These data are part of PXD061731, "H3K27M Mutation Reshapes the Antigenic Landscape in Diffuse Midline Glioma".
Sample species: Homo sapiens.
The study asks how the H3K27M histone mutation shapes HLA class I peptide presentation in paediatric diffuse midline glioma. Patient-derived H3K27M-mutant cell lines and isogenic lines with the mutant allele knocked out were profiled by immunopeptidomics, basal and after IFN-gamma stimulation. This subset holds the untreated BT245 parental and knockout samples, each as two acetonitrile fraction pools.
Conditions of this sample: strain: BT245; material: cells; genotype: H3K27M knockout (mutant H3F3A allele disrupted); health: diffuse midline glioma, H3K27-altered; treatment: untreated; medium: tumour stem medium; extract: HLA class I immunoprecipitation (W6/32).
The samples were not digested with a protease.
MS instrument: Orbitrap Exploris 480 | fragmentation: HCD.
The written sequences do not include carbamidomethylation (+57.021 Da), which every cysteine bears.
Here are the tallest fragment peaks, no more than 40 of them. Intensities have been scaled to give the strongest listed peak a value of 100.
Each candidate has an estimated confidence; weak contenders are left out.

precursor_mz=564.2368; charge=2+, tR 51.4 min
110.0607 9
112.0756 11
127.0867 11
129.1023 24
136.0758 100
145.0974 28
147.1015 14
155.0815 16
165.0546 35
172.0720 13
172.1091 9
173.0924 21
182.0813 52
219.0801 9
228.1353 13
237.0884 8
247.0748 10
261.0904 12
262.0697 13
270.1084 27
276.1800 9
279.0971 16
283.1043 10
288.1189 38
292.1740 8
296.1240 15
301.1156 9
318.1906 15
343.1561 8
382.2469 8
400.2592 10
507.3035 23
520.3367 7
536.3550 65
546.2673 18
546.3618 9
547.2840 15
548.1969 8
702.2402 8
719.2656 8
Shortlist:
- ATDMEGNLNY 99%
Theoretical neutral mass: 1126.4601 Da; Intensity explained: 56%; Bond coverage: 6 of 9; Protein's organism: Homo sapiens; Measured neutral mass: 1126.459 Da; Order not shown by the fragments: A1-T2, M4-E5, G6-N7
Fragment matches: 136.08 = Imm-Y, 145.10 = a2+, 155.08 = b2-H2O+, 172.07 = internal GN, 173.09 = b2+, 182.08 = y1+, 219.08 = internal DM-CO, 228.14 = internal NL, 247.07 = internal DM, 261.09 = internal ME, 270.11 = b3-H2O+, 279.10 = y2-NH3+, 283.10 = internal EGN-H2O, 288.12 = b3+, 296.12 = y2+, 301.12 = internal EGN, 548.20 = b5+, 702.24 = b7-NH3+, 719.27 = b7+